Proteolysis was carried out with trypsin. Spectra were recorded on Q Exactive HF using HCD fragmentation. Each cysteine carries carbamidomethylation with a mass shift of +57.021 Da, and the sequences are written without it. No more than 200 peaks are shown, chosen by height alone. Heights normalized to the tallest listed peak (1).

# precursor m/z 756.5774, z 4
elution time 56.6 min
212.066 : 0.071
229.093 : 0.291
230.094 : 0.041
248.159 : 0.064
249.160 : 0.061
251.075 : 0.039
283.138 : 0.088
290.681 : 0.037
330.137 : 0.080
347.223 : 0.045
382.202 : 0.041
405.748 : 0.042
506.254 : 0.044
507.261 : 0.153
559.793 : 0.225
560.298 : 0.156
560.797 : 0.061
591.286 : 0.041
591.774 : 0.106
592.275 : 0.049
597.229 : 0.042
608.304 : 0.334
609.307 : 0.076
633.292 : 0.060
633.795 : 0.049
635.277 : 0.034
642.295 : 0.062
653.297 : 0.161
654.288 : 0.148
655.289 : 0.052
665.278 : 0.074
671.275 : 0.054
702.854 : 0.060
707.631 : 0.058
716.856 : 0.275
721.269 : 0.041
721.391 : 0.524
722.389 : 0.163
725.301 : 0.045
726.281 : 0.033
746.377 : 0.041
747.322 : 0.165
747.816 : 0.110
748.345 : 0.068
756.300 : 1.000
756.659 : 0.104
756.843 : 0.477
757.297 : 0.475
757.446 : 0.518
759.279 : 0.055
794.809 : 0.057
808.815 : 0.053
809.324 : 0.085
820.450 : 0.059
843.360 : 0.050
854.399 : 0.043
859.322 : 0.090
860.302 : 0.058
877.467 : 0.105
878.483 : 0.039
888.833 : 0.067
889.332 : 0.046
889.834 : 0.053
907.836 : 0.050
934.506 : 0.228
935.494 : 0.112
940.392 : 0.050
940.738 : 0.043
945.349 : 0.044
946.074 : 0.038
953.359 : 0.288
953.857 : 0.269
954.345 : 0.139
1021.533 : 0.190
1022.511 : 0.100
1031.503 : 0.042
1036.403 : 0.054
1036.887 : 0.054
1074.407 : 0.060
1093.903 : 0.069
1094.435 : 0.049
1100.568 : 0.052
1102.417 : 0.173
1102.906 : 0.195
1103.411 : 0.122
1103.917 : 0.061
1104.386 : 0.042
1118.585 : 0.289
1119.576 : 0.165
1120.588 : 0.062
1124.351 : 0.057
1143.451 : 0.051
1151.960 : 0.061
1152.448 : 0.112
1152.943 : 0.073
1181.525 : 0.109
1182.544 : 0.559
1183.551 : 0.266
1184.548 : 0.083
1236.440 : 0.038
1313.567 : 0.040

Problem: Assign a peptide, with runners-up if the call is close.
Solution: GMMCQDHSCKPGQVCEPSGGVLTCVTK (prob. 99%)

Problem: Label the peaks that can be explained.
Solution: 721.391 = y6; 608.304 = y5; 1118.585 = y11; 953.359 = b16^2; 953.857 = b16^2 M+1; 934.506 = y9; 559.793 = y11^2; 1021.533 = y10; 1102.417 = b20^2; 722.389 = y6 M+1; 560.298 = y11^2 M+1; 507.261 = y4; 877.467 = y8; 283.138 = int. PGQ; 609.307 = y5 M+1; 1093.903 = b20-NH3^2; 888.833 = b15^2; 248.159 = y2; 560.797 = y11^2 M+2; 1151.960 = b21^2; 820.450 = y7; 759.279 = b13^2; 671.275 = int. PGQVCE; 1036.887 = b18-NH3^2; 1036.403 = b18-H2O^2; 808.815 = b14^2; 889.834 = b15^2 M+2; 1100.568 = y11-H2O; 1143.451 = b21-NH3^2; 889.332 = b15^2 M+1; 347.223 = y3; 591.286 = y5-NH3

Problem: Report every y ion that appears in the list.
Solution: y2, y3, y4, y5, y6, y7, y8, y9, y10 and y11.

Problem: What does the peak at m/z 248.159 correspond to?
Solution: m/z 248.159: y2, the last 2 residues (TK), charge 1+.

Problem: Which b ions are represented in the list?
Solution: b13, b14, b15, b16, b20 and b21.

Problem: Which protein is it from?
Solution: Mucin-2 (Fcgbp, E9Q9C6, Mus musculus), residues 1196 to 1222 (shared; other genes: 1).